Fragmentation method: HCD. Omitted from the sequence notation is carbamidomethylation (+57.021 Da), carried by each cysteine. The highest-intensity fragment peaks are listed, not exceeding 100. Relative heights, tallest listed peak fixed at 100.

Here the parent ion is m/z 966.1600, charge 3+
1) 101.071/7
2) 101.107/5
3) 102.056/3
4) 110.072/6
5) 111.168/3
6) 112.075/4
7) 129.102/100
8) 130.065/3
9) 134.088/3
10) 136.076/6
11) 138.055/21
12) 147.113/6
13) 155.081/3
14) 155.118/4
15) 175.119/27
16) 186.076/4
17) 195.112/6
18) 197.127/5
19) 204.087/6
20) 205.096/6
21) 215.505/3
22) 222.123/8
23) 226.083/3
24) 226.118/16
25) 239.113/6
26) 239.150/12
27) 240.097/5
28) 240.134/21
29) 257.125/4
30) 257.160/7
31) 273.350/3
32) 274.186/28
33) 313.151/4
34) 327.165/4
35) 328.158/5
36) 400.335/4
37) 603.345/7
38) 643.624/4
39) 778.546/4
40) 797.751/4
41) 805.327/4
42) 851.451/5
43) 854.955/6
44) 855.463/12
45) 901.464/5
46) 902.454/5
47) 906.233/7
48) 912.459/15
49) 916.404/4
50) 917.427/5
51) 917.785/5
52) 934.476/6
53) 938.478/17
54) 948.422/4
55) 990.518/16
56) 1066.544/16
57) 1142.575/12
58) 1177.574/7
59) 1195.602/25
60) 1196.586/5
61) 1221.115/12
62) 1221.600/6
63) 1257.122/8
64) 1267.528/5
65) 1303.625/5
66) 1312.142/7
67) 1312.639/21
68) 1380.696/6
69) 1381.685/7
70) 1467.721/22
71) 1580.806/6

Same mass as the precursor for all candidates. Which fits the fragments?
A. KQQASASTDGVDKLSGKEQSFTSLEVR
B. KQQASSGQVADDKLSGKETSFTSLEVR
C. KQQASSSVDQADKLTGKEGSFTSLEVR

It is A, KQQASASTDGVDKLSGKEQSFTSLEVR.

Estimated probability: 99%
Matched peaks:
- imm Q, 101.071
- a1, 101.107
- y1, 175.119
- b2-H2O, 239.150
- b2-NH3, 240.134
- b2, 257.160
- y2, 274.186
- internal-QQA, 328.158
- y5, 603.345
- y7, 851.451
- y15²⁺, 854.955
- y16²⁺, 912.459
- b9, 917.427
- y8, 938.478
- y18²⁺, 990.518
- y9, 1066.544
- y22²⁺, 1177.574
- y10, 1195.602
- y23²⁺, 1221.115
- b25-NH3²⁺, 1303.625
- b25²⁺, 1312.142
- b25²⁺ iso1, 1312.639
- y12, 1380.696
- y13, 1467.721
- y14, 1580.806